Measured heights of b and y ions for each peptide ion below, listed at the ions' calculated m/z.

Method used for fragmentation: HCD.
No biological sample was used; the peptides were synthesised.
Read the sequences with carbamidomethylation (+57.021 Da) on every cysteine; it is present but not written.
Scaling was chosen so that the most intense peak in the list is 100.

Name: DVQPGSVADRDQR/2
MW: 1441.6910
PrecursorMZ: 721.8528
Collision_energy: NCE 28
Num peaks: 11
175.119 3 y1
215.103 6 b2
303.178 100 y2
343.161 3 b3
550.776 18 y10(2+)
574.306 12 y4
614.805 6 y11(2+)
664.339 71 y12(2+)
1025.501 6 b10
1100.544 6 y10
1140.528 82 b11

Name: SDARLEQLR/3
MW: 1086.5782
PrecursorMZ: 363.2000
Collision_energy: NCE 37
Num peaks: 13
175.119 100 y1
203.066 14 b2
215.606 1 b4(2+)
288.203 23 y2
407.748 8 y6(2+)
416.262 41 y3
430.204 8 b4
443.267 99 y7(2+)
500.780 25 y8(2+)
543.289 1 b5
545.304 46 y4
658.388 68 y5
672.331 1 b6

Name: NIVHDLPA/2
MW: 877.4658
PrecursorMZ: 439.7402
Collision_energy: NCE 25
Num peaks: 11
187.108 100 y2
228.134 8 b2
327.203 3 b3
346.690 4 b6(2+)
395.216 3 b7(2+)
464.262 5 b4
552.278 2 y5
579.289 38 b5
651.346 18 y6
692.373 85 b6
764.430 2 y7

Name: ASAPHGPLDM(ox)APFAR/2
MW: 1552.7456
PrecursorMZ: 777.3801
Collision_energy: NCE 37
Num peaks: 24
159.076 19 b2
175.119 65 y1
230.114 15 b3
246.156 12 y2
327.166 19 b4
393.224 4 y3
464.225 42 b5
490.277 65 y4
517.260 8 y9(2+)
521.247 38 b6
545.771 4 y10(2+)
561.314 50 y5
614.301 62 y11(2+)
662.827 27 y12(2+)
708.350 46 y6
731.383 4 b8
823.377 15 y7
846.410 19 b9
936.461 8 y8
993.446 4 b10
1033.514 58 y9
1064.483 8 b11
1090.535 100 y10
1227.594 19 y11

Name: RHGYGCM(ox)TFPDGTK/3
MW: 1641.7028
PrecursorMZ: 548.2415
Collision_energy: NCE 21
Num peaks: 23
147.113 3 y1
294.167 14 b2
305.182 25 y3
332.669 6 y6(2+)
351.189 5 b3
366.156 31 b6(2+)
439.673 64 b7(2+)
456.710 18 y8(2+)
490.197 49 b8(2+)
514.252 13 b4
517.262 100 y5
536.726 6 y9(2+)
563.732 59 b9(2+)
565.236 14 y10(2+)
571.274 6 b5
646.768 5 y11(2+)
664.330 34 y6
669.771 29 b11(2+)
675.279 19 y12(2+)
731.304 16 b6
748.806 4 b13(2+)
765.378 58 y7
912.413 20 y8

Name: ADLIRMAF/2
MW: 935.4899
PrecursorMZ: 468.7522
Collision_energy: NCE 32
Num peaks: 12
166.086 44 y1
187.071 22 b2
237.123 8 y2
285.174 3 b5(2+)
300.155 9 b3
524.265 64 y4
569.341 24 b5
637.349 100 y5
700.381 16 b6
750.433 88 y6
771.418 15 b7
865.460 42 y7